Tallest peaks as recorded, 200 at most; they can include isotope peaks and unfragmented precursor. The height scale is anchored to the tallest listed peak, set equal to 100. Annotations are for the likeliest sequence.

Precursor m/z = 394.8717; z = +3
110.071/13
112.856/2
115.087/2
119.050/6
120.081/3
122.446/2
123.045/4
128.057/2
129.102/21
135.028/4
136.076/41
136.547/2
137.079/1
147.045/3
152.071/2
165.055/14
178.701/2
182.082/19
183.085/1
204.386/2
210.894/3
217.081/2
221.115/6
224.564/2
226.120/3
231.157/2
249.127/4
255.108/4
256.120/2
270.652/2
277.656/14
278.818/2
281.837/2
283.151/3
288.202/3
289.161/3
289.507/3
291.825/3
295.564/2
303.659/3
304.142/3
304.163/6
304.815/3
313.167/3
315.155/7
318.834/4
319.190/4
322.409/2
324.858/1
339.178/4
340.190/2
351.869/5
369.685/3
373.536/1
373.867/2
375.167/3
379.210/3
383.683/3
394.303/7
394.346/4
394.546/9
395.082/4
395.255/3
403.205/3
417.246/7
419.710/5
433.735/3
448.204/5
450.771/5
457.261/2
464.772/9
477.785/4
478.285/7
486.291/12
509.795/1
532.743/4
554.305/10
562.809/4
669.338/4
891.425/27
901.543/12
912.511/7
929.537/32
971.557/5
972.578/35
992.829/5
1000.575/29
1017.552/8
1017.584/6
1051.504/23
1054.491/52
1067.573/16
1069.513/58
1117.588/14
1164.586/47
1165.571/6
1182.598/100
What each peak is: 1182.598 [precursor], 1051.504 [b8], 1067.573 [y8], 277.656 [y4++], 110.071 [Imm-H], 554.305 [y4], 315.155 [b5++], 417.246 [y3], 448.204 [b7++], 669.338 [y5], 249.127 [b4-NH3++], 255.108 [b2-NH3], 383.683 [b6++], 375.167 [b6-NH3++], 288.202 [y2], 128.057 [b2-NH3++]
Plausible peptides:
  DRNKDHERL | 0.90
Modified residues: none; Mass error: +2.6 ppm; Share of listed intensity explained: 25%; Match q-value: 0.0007; Observed mass: 1181.593 Da; Order taken from the database: R2-K4

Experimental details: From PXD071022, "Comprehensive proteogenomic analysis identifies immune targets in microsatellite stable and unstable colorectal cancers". This one is from Homo sapiens. No protease was added before measurement. Source instrument: Orbitrap Ascend.